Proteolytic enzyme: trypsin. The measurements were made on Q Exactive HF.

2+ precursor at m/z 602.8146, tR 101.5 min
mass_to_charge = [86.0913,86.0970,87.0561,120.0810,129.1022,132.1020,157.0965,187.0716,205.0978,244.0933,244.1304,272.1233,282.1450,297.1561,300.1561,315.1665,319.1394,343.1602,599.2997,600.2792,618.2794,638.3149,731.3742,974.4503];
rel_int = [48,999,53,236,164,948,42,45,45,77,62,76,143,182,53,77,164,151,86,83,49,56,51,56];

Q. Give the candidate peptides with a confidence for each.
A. {"FGNPTTLADGVI": "99%"}

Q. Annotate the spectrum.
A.
ion	m/z
Imm-L/I	86.0970
Imm-N	87.0561
Imm-F	120.0810
internal GV-CO	129.1022
y1	132.1020
internal GV	157.0965
internal AD	187.0716
b2	205.0978
internal ADG	244.0933
internal DGV	272.1233
internal PTT-H2O	282.1450
internal PTT	300.1561
b3	319.1394
internal ADGV	343.1602
internal PTTLAD	599.2997
b6-H2O	600.2792
b6	618.2794
b7	731.3742
b10	974.4503

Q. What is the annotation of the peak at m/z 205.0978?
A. The ion b2 gives the peak at m/z 205.0978; it corresponds to the first 2 residues (FG), charge 1+.

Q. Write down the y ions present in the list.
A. y1.

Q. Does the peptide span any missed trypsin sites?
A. There are none.

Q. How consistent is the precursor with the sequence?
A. The computed m/z is 602.8141; the error is therefore +0.9 ppm.